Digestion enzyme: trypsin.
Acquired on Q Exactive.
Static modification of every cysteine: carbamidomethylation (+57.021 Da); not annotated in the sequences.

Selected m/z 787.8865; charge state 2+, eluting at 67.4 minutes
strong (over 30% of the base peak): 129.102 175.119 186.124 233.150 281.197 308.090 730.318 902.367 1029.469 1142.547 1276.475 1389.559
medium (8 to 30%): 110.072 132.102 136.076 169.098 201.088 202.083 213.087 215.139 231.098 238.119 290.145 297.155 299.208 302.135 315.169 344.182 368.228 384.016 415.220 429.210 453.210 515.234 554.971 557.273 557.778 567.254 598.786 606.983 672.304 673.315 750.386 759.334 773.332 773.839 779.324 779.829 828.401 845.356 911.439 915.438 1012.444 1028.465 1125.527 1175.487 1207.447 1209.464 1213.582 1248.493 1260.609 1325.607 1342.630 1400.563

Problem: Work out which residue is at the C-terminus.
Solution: L/I, leucine or isoleucine.

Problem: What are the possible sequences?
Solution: NSLNQDKNDIAETL, probability 99%

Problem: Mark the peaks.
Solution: {"y1": 132.102, "b2": 202.083, "y2-H2O": 215.139, "y2": 233.150, "b3-H2O": 297.155, "internal-AET": 302.135, "b3": 315.169, "y3-H2O": 344.182, "y4-H2O": 415.220, "b4": 429.210, "b9^2+": 515.234, "b5": 557.273, "b11-NH3^2+": 598.786, "b6": 672.304, "b9-NH3": 1012.444, "b9": 1029.469, "b10-NH3": 1125.527, "b10": 1142.547, "b11": 1213.582, "y11": 1260.609, "b12-NH3": 1325.607, "b12": 1342.630}

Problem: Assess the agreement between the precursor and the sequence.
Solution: Compared with the calculated m/z (787.8865), the error amounts to 0.0 ppm.

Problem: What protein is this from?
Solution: Putative chitinase (A0A4D5RBB9, Ixodes scapularis), residues 407 to 420 (other genes whose proteins hold it: 1).

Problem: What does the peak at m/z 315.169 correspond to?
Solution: The m/z 315.169 peak is b3, meaning the first 3 residues (NSL), charge 1+.